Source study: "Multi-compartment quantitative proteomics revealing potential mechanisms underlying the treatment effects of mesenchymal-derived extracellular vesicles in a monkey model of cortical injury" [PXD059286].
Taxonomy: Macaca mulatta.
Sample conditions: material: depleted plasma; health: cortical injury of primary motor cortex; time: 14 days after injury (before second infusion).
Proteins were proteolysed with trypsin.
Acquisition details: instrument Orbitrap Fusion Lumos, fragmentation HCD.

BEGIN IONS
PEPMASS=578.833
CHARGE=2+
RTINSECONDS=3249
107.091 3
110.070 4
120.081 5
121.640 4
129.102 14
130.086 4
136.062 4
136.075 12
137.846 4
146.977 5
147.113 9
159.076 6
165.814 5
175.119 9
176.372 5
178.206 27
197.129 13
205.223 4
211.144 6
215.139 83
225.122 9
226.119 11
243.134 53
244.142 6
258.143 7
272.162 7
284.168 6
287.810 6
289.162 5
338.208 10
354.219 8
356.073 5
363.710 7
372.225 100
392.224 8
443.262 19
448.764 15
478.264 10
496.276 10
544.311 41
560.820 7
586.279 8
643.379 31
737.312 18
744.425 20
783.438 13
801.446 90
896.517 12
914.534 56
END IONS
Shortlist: {"ELLGTVTAPQK": "almost certain"}
PTMs: none
Formula: C51H89N13O17
Theoretical neutral mass: 1155.6499 Da
Intensity explained: 77%
Cleavages seen: 8 of 10
Residues the ladder does not order: E1-L2, P9-Q10
What each peak is:
372.225,y3
801.446,y8
215.139,a2
914.534,y9
243.134,b2
544.311,y5
643.379,y6
744.425,y7
443.262,y4
448.764,y9-H2O++
129.102,y1-H2O
783.438,y8-H2O
896.517,y9-H2O
226.119,int(PQ)
338.208,b3-H2O
496.276,b5-H2O
225.122,b2-H2O
147.113,y1
392.224,y8-H2O++
258.143,y2-NH3
363.710,y7-H2O++
272.162,int(LGT)
159.076,int(GT)
130.086,y1-NH3